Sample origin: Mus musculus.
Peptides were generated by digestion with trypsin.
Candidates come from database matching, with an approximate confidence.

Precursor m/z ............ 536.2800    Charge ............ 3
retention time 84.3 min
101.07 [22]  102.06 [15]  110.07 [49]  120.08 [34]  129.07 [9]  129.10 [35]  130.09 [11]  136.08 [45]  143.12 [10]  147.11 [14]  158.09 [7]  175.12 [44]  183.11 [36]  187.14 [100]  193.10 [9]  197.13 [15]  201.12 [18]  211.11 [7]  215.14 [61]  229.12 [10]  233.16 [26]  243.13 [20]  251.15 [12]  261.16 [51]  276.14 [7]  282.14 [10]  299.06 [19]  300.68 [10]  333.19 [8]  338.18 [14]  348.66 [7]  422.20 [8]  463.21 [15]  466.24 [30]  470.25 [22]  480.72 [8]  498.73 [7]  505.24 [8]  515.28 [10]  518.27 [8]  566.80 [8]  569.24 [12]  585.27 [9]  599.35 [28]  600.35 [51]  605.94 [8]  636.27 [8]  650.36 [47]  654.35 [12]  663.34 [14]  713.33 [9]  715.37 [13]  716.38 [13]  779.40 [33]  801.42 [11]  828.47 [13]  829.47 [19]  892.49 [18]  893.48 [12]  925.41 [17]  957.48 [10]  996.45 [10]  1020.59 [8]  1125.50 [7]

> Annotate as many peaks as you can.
{"imm. Q": 101.07, "imm. E": 102.06, "imm. Y": 136.08, "y1-NH3": 158.09, "y1": 175.12, "a2": 183.11, "b2-H2O": 193.10, "b2": 211.11, "b3": 282.14, "y2": 338.18, "b5-H2O": 422.20, "y3": 466.24, "b6-H2O": 569.24, "y5": 650.36, "y11-H2O++": 654.35, "y6": 779.40, "y7": 892.49, "b9": 957.48, "y8": 1020.59}

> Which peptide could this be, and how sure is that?
(-17.03)-QVAGTM(+15.99)KLELAQYR
P(correct): 0.99
Apparently also in the isolation window: TLLGYGYHLEAPDQDHASR, charge 4, m/z 536.51; its peaks: b2 215.14, y3 333.19, y4 470.25, y5 585.27, y6 713.33, y8 925.41, y9 996.45